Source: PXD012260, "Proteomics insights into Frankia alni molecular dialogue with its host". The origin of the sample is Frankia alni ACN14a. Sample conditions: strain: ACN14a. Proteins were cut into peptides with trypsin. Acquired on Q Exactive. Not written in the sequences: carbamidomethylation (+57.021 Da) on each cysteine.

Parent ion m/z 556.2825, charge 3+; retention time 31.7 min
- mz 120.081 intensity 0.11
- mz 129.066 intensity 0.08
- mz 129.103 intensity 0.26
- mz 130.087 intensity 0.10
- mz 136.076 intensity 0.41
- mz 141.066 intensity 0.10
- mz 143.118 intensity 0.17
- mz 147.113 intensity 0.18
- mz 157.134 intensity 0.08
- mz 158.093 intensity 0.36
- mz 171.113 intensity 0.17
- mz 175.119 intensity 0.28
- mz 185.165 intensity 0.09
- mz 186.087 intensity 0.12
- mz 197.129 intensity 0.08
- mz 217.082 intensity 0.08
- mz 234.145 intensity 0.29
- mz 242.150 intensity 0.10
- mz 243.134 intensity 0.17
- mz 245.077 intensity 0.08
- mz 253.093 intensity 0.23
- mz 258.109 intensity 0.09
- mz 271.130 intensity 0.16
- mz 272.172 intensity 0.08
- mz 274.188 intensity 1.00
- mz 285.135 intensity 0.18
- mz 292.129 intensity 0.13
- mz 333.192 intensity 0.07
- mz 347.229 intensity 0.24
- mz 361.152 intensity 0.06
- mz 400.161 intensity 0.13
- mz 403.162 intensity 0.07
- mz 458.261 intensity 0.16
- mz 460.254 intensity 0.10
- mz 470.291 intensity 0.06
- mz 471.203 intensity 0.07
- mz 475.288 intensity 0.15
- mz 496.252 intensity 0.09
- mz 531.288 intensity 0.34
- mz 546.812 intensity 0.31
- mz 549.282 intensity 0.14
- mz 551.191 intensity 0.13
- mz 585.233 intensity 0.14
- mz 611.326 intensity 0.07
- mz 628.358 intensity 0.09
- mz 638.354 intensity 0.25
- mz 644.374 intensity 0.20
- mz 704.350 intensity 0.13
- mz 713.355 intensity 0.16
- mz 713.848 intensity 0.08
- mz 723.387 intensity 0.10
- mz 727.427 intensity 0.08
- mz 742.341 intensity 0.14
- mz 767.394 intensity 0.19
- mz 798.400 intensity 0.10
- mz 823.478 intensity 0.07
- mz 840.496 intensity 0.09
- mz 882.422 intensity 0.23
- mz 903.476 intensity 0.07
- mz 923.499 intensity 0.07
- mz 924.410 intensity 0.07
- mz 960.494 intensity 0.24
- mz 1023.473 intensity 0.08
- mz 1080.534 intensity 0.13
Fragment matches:
175.119,y1
274.188,y2
460.254,y4
531.288,y5
644.374,y6
903.476,y8
960.494,y9
549.282,y10 2+
713.355,y13 2+
798.400,y15 2+
129.066,b2
242.150,b3
924.410,b9
1023.473,b10
158.093,y1-NH3
1080.534,y10-NH3
704.350,y13-H2O 2+
258.109,AAD internal
Proposed peptides:
- AGLEQAHGCVLAADVR	almost certain, 99%
Mods: only the fixed ones
Formula: C69H115N23O23S
Calculated mass: 1665.8257 Da
Mass error: -0.0 ppm
Intensity explained: 36%
Bonds covered: 12 of 15
Probably co-isolated: NAFHDPTDEYQLSK [z=3] - y1 147.113, b2 186.087, y2 234.145, y3 347.229, y4 475.288, y5 638.354, y6 767.394, y7 882.422